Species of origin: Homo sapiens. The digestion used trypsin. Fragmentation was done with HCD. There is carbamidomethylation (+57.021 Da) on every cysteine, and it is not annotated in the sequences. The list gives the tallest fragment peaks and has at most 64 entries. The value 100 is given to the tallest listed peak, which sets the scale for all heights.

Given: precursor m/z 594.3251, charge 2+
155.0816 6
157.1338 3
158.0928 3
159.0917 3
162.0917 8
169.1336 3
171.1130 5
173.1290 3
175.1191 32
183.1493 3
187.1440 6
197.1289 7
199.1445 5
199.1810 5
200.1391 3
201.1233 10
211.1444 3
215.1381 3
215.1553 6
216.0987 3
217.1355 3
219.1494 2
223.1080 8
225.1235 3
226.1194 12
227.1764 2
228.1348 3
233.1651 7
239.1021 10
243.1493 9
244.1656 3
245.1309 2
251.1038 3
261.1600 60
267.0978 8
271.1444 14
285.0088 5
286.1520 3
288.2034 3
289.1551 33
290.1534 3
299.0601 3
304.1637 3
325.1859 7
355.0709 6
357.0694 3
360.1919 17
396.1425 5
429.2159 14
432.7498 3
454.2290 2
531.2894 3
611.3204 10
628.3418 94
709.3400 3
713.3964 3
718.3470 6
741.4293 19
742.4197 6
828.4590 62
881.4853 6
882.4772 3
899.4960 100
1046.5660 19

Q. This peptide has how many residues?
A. Its length is 10 residues.

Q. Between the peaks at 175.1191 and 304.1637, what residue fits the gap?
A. The residue matching the gap of 129.0446 is glutamate (E), residue mass 129.0426.

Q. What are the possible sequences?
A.
1. (+42.01)-VFASLPQVER [99%]

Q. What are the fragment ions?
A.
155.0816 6 n/a
157.1338 3 n/a
158.0928 3 y1-NH3+
159.0917 3 n/a
162.0917 8 n/a
169.1336 3 n/a
171.1130 5 n/a
173.1290 3 SL-CO internal
175.1191 32 y1+
183.1493 3 LP-CO internal
187.1440 6 n/a
197.1289 7 n/a
199.1445 5 n/a
199.1810 5 n/a
200.1391 3 QV-CO internal
201.1233 10 SL internal
211.1444 3 LP internal
215.1381 3 n/a
215.1553 6 n/a
216.0987 3 n/a
217.1355 3 n/a
219.1494 2 n/a
223.1080 8 n/a
225.1235 3 n/a
226.1194 12 PQ internal
227.1764 2 n/a
228.1348 3 QV internal
233.1651 7 n/a
239.1021 10 n/a
243.1493 9 n/a
244.1656 3 n/a
245.1309 2 n/a
251.1038 3 n/a
261.1600 60 a2+
267.0978 8 n/a
271.1444 14 b2-H2O+
285.0088 5 n/a
286.1520 3 y2-H2O+
288.2034 3 n/a
289.1551 33 b2+
290.1534 3 n/a
299.0601 3 n/a
304.1637 3 y2+
325.1859 7 PQV internal
355.0709 6 n/a
357.0694 3 n/a
360.1919 17 b3+
396.1425 5 n/a
429.2159 14 b4-H2O+
432.7498 3 n/a
454.2290 2 PQVE internal
531.2894 3 y4+
611.3204 10 y5-NH3+
628.3418 94 y5+
709.3400 3 n/a
713.3964 3 n/a
718.3470 6 n/a
741.4293 19 y6+
742.4197 6 n/a
828.4590 62 y7+
881.4853 6 y8-H2O+
882.4772 3 y8-NH3+
899.4960 100 y8+
1046.5660 19 y9+